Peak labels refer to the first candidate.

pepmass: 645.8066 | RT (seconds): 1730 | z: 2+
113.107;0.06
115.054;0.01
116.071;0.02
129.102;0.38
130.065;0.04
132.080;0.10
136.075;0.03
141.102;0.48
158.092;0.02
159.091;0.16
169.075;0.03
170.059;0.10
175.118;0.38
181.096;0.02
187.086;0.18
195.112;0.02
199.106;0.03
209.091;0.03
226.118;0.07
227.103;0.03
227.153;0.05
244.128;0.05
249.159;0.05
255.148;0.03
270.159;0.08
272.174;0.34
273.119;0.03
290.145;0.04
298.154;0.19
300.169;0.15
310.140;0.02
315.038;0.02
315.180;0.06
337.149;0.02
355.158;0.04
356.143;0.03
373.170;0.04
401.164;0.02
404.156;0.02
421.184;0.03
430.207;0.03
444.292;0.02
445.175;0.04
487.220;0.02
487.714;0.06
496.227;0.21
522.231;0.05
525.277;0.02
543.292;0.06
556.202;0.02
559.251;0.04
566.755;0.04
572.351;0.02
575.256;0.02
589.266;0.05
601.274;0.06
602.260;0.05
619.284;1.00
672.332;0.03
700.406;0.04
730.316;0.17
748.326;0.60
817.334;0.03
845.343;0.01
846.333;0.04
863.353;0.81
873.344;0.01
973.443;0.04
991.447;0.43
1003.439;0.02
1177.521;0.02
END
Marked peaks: y1 +R at 175.12, y2 +D at 290.15, y3 +M at 421.18, y4 +T at 522.23, y5 +P at 619.28, y6 +E at 748.33, y7 +D at 863.35, y8 +K at 991.45, y8++ at 496.23, y9 +W at 1177.52, y9++ at 589.27, b2 +LW at 300.17, b4 +KD at 543.29, b5 +E at 672.33, y1-NH3 at 158.09, y2-NH3 at 273.12, y3-NH3 at 404.16, y5-H2O at 601.27, y5-NH3 at 602.26, y6-H2O at 730.32, y7-H2O at 845.34, y7-NH3 at 846.33, y8-H2O at 973.44, y8-H2O++ at 487.22, y8-NH3++ at 487.71, b4-H2O at 525.28, a2 at 272.17, internal-PT-H2O at 181.10, internal-PT at 199.11, internal-EP-H2O at 209.09, internal-EP at 227.10, internal-KD at 244.13, internal-WK at 315.18, internal-KDE-H2O at 355.16, internal-KDE at 373.17, internal-WKD at 430.21, internal-PTMD at 445.18, internal-WKDE at 559.25, Imm-W at 159.09
Proposed sequence: LWKDEPTMDR
Probability: 0.99
Modifications: none
Molecular formula: C56H87N15O18S
Precursor error: -6.8 ppm
Bond coverage: 9 of 9
Observed mass: 1289.599 Da
Order taken from the database: none

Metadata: Source species: Homo sapiens. Enzyme: trypsin. Precursor fragmentation: HCD.